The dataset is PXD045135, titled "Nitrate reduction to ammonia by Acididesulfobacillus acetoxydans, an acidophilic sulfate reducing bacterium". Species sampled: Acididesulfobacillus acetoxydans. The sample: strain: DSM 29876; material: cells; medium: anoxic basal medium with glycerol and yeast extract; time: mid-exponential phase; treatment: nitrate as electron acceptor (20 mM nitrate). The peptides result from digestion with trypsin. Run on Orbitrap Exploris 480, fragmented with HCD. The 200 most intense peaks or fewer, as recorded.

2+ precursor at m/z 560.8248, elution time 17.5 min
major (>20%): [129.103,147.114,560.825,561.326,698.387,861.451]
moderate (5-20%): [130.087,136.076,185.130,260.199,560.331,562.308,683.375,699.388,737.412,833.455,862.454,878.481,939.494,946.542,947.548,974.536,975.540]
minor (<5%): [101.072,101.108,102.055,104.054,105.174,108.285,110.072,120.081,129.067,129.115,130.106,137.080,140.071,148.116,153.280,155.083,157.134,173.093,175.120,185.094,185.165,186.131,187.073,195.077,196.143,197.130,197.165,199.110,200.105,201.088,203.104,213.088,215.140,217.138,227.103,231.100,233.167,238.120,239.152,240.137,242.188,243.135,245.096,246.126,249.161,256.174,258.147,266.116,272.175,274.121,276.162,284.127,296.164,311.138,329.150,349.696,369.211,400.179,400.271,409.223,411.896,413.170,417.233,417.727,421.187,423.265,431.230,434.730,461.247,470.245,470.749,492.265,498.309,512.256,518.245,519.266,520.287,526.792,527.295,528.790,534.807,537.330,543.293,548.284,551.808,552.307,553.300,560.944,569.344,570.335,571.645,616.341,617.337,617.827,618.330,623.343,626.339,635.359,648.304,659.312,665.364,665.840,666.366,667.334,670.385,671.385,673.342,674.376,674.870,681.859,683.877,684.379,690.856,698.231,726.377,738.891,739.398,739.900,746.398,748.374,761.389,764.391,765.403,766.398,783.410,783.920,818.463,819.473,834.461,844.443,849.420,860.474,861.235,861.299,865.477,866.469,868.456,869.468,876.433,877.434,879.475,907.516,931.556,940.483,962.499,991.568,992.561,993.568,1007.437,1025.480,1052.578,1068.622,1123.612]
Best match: VRELAEYIK (99%)
Precursor mass error: +5.6 ppm
Share of listed intensity explained: 67%
Cleavages seen: 6 of 8
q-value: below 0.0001
Source protein: Conserved protein (DEACI_0590, A0A8S0WLB9)
Residues: 61-69
Organism: Acididesulfobacillus acetoxydans
Residues whose order the peaks leave open: V1-R2, E3-L4
Interpreted peaks: 147.114 (y1), 260.199 (y2), 423.265 (y3), 552.307 (y4), 623.343 (y5), 865.477 (y7), 498.309 (b4), 569.344 (b5), 698.387 (b6), 349.696 (b6²⁺), 861.451 (b7), 431.230 (b7²⁺), 974.536 (b8), 129.103 (y1-H2O), 130.087 (y1-NH3), 242.188 (y2-H2O), 239.152 (b2-NH3), 833.455 (a7), 946.542 (a8), 560.825 (p²⁺), 157.134 (internal LA-CO), 173.093 (internal AE-CO), 185.130 (internal LA), 201.088 (internal AE), 215.140 (internal EL-CO), 243.135 (internal EL), 101.108 (imm. K), 102.055 (imm. E), 129.115 (imm. R), 136.076 (imm. Y), 130.106 (y1-H2O M+1), 137.080 (imm. Y M+1), 148.116 (y1 M+1), 186.131 (internal LA M+1), 561.326 (p²⁺ M+1), 699.388 (b6 M+1), 834.461 (a7 M+1), 862.454 (b7 M+1), 947.548 (a8 M+1), 975.540 (b8 M+1)
Further peaks fit a co-eluting peptide: ETAEQALAMAEHKPR (3+), giving 175.120 (y1), 231.100 (b2), 272.175 (y2), 400.271 (y3), 537.330 (y4), 737.412 (y6), 868.456 (y7), 939.494 (y8), 1052.578 (y9), 1123.612 (y10)